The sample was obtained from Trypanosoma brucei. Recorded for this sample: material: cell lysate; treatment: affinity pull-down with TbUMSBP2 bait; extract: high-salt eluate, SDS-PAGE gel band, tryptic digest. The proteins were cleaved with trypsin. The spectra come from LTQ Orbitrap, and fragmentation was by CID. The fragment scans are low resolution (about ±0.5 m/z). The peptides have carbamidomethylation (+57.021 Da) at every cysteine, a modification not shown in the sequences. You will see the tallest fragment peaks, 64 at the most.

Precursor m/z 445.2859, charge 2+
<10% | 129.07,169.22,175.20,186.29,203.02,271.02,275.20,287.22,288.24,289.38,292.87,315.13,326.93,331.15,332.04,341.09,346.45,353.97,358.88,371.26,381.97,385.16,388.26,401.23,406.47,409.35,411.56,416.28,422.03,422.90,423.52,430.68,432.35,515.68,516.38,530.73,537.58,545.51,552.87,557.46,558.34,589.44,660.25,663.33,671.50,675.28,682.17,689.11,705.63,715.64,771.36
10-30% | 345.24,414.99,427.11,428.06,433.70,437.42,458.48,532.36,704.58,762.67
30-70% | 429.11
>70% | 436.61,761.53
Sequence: KGFVIGIR
ID confidence: 99%
Alternative assignments: n/a
Modified residues: none | Chemical formula: C42H72N12O9 | Share of listed intensity explained: 48% | Bond coverage: 7 of 7 | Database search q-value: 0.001 | Species: Trypanosoma brucei | Order not fixed by the main ion series: none
Annotated peaks: {"169.22": "b2-NH3+", "175.20": "y1+", "186.29": "b2+", "288.24": "y2+", "345.24": "y3+", "432.35": "b4+", "436.61": "precursor-H2O++", "458.48": "y4+", "545.51": "b5+", "557.46": "y5+", "704.58": "y6+", "705.63": "y6+ M+1", "715.64": "b7+", "761.53": "y7+", "762.67": "y7+ M+1"}